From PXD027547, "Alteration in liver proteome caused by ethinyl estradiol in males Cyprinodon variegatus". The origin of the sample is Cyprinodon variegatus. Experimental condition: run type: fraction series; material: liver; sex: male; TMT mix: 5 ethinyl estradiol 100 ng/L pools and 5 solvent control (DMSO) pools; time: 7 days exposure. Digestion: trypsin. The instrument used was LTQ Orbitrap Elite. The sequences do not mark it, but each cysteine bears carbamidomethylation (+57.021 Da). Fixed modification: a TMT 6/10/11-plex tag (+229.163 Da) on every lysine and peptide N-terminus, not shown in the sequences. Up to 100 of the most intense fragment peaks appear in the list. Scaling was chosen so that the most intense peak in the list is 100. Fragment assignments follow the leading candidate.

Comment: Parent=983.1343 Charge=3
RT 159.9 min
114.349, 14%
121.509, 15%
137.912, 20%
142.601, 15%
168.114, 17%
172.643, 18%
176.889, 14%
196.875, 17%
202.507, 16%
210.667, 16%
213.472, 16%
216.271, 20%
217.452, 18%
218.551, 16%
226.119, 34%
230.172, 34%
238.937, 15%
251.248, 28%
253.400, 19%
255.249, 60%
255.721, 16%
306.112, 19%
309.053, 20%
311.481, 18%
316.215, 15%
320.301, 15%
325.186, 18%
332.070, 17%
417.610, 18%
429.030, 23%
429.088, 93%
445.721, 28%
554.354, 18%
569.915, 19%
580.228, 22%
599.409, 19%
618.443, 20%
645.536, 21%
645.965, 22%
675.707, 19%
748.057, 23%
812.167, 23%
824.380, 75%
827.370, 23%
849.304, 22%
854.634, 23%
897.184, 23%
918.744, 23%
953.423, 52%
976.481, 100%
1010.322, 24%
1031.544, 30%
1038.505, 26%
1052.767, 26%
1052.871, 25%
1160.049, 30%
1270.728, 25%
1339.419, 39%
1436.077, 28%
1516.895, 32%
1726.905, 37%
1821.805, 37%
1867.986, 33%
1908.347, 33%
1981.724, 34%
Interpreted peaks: 230.172: intact tag, 824.380: b5, 953.423: b6, 976.481: y8
Sequences that fit:
1) YCVGDEISM(ox)ADICLVPQVYNAER [toss-up, 60%]
Precursor neutral mass: 2946.381 Da